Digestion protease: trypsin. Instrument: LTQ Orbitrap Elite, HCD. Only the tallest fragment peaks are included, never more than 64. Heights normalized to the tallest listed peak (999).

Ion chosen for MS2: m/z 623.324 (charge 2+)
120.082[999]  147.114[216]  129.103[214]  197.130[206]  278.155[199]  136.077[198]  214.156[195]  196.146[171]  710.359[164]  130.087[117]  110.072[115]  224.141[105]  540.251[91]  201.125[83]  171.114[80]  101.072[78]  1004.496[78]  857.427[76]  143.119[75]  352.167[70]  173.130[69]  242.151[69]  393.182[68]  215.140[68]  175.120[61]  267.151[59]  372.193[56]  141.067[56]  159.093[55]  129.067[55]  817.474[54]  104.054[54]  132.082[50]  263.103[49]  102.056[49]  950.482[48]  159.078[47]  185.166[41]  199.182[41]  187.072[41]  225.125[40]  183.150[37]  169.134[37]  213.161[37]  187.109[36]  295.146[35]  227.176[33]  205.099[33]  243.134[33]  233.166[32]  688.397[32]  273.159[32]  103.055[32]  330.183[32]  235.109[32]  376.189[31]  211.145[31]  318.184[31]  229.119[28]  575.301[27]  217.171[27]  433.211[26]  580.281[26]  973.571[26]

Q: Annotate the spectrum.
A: 147.11 [y1 +K], 278.16 [y2 +M], 393.18 [y3 +D], 540.25 [y4 +F], 710.36 [y6 +GI], 857.43 [y7 +F], 1004.50 [y8 +F], 242.15 [b2 +QL], 129.10 [y1-H2O], 130.09 [y1-NH3], 224.14 [b2-H2O], 225.13 [b2-NH3], 372.19 [b3-NH3], 575.30 [b5-H2O], 950.48 [b8-H2O], 101.07 [a1], 214.16 [a2], 143.12 [int GI-CO], 171.11 [int GI], 205.10 [int FG], 235.11 [int FD-CO], 263.10 [int FD], 267.15 [int FF-CO], 295.15 [int FF], 318.18 [int FGI], 352.17 [int FFG], 376.19 [int IFD], 433.21 [int GIFD], 104.05 [imm(M)], 120.08 [imm(F)]

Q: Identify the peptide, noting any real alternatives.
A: {"QLFFGIFDMK": "99%"}